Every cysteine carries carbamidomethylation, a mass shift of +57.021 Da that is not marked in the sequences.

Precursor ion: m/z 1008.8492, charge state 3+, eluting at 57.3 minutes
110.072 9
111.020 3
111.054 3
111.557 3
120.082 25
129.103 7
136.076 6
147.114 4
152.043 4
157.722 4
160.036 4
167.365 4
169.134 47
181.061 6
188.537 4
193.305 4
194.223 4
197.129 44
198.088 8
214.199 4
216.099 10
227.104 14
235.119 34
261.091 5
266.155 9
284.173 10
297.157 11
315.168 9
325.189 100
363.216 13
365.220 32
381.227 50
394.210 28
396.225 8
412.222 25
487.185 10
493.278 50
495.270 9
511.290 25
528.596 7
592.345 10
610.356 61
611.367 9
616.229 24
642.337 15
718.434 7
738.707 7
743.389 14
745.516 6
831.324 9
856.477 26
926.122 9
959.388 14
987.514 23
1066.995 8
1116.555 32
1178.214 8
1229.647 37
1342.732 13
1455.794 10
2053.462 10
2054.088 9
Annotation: 147.114: y1+; 284.173: y2+; 381.227: y3+; 495.270: y4+; 642.337: y5+; 743.389: y6+; 856.477: y7+; 987.514: y8+; 1116.555: y9+; 1229.647: y10+; 1342.732: y11+; 197.129: b2+; 325.189: b3+; 412.222: b4+; 511.290: b5+; 610.356: b6+; 129.103: y1-H2O+; 363.216: y3-H2O+; 394.210: b4-H2O+; 493.278: b5-H2O+; 592.345: b6-H2O+; 169.134: a2+; 198.088: int QS-H2O; 216.099: int QS; 227.104: int PE; 235.119: int PH; 261.091: int EM; 297.157: int VQS-H2O; 315.168: int VQS; 487.185: int PEME; 616.229: int PEMEE; 110.072: immonium H; 120.082: immonium F
Candidate: PVQSVVPEMEESGAQLLLEMLTFNPHK isolated at M+1 (0.90)
Formula: C134H215N33O42S2 | Share of listed intensity explained: 79% | Neutral mass: 3023.526 Da (M+1 peak) | Order not fixed by the main ion series: P1-V2, P7-L16

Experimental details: The biological source of the sample is Homo sapiens. Proteins were cut into peptides with trypsin. Peptides were fragmented with HCD.